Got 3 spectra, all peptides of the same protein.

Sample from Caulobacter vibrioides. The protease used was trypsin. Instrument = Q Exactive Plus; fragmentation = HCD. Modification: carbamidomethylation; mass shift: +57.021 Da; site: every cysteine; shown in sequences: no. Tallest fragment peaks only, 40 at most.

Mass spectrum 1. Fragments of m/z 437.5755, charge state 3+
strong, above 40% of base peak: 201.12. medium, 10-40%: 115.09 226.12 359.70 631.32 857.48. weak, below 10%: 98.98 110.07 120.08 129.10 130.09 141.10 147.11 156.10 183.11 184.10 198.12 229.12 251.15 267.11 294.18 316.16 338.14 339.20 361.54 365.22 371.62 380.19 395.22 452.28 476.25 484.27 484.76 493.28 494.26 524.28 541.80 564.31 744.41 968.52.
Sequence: DLPQIIHEAFK [99%]
Annotation: imm H at 110.07, imm F at 120.08, y1-18 at 129.10, y1-17 at 130.09, y1 at 147.11, y3^2 at 183.11, int PQ-28 at 198.12, a2 at 201.12, int PQ at 226.12, b2 at 229.12, int IH at 251.15, int HE at 267.11, y2 at 294.18, y5^2 at 316.16, int HEA at 338.14, int LPQ at 339.20, y9^3 at 361.54, y3 at 365.22, int IHE at 380.19, y4-18 at 476.25, y8-18^2 at 484.27, y8-17^2 at 484.76, y8^2 at 493.28, y4 at 494.26, y9^2 at 541.80, y5 at 631.32, y7 at 857.48, y8-17 at 968.52

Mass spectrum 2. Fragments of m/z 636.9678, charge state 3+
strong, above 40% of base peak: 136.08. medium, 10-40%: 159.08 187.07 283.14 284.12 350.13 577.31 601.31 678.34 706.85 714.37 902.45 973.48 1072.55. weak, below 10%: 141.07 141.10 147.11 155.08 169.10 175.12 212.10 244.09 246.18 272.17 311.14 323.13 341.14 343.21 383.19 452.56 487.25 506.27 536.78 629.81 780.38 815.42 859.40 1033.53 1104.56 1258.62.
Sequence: GEYFGPGEVASTHAYAPR [99%]
Annotation: imm Y at 136.08, int AP-28 at 141.10, int GP at 155.08, a2 at 159.08, int AP at 169.10, y1 at 175.12, b2 at 187.07, int GPG at 212.10, y2 at 272.17, int YF-28 at 283.14, int PGE at 284.12, int YF at 311.14, int GPGE at 341.14, y3 at 343.21, b3 at 350.13, int PGEV at 383.19, y9^2 at 487.25, y4 at 506.27, y10^2 at 536.78, y5 at 577.31, y11^2 at 601.31, y12^2 at 629.81, y13^2 at 678.34, y14^2 at 706.85, y6 at 714.37, y15^2 at 780.38, y7 at 815.42, y8 at 902.45, y9 at 973.48, y10 at 1072.55, y12 at 1258.62

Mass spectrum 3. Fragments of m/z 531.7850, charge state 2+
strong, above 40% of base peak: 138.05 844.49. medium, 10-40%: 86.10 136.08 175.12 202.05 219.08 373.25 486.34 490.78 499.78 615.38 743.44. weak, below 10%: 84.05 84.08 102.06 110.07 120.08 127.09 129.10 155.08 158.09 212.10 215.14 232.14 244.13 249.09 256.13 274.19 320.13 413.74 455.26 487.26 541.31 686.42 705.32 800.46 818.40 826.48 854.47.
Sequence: AM[+15.9949]TGAEIVVR [99%]
Annotation: imm E-18 at 84.05, imm L/I at 86.10, imm E at 102.06, b2-64 at 155.08, y1-17 at 158.09, y1 at 175.12, b2 at 219.08, int M[+15.9949]T at 249.09, b3-64 at 256.13, y2 at 274.19, b3 at 320.13, y3 at 373.25, y8-18^2 at 413.74, y4 at 486.34, y9-18^2 at 487.26, prec-64^2 at 499.78, y5 at 615.38, y6 at 686.42, y7 at 743.44, y8-18 at 826.48, y8 at 844.49

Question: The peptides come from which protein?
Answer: Acetolactate synthase (CCNA_02185, A0A0H3CA17).

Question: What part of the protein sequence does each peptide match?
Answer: AMTGAEIVVR (19-28), DLPQIIHEAFK (153-163), GEYFGPGEVASTHAYAPR (186-203).

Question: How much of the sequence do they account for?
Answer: The peptides include 39 of the 601 residues of the protein (6%).